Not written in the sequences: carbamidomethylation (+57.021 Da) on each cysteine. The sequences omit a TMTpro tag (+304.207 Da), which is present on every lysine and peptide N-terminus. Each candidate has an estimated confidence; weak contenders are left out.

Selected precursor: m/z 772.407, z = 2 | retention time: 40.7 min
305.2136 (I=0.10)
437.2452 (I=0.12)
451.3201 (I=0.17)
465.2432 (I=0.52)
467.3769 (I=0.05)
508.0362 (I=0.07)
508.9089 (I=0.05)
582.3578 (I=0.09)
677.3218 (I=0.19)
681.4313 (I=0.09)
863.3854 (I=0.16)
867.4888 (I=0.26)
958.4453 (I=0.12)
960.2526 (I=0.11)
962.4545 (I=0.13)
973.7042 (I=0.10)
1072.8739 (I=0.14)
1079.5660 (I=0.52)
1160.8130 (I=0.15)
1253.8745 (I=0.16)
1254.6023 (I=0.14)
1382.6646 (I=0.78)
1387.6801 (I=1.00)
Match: CPDGEVMK (confidence 98%)
Modified residues: only the fixed ones | Matched intensity: 45% | Bond coverage: 5 of 7 | Organism: Homo sapiens | Residues the ladder does not order: P2-D3, G4-E5
Peak labels:
305.2136 (I=0.10) (tag ion)
437.2452 (I=0.12) (a1)
451.3201 (I=0.17) (y1)
465.2432 (I=0.52) (b1)
467.3769 (I=0.05) (?)
508.0362 (I=0.07) (?)
508.9089 (I=0.05) (?)
582.3578 (I=0.09) (y2)
677.3218 (I=0.19) (b3)
681.4313 (I=0.09) (y3)
863.3854 (I=0.16) (b5)
867.4888 (I=0.26) (y5)
958.4453 (I=0.12) (?)
960.2526 (I=0.11) (?)
962.4545 (I=0.13) (b6)
973.7042 (I=0.10) (?)
1072.8739 (I=0.14) (?)
1079.5660 (I=0.52) (y7)
1160.8130 (I=0.15) (?)
1253.8745 (I=0.16) (?)
1254.6023 (I=0.14) (?)
1382.6646 (I=0.78) (?)
1387.6801 (I=1.00) (?)

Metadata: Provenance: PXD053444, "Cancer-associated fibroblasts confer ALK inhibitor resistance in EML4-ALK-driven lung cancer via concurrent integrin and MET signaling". Organism of origin: Homo sapiens. The sample: run type: fraction series; extract: whole proteome (no phospho-enrichment); tmt channels: vehicle (DMSO) or ALK inhibitor (AL1), monoculture or coculture with fibroblasts, 4 replicates each; fraction: 10. The digest was prepared with trypsin. The instrument used was Q Exactive.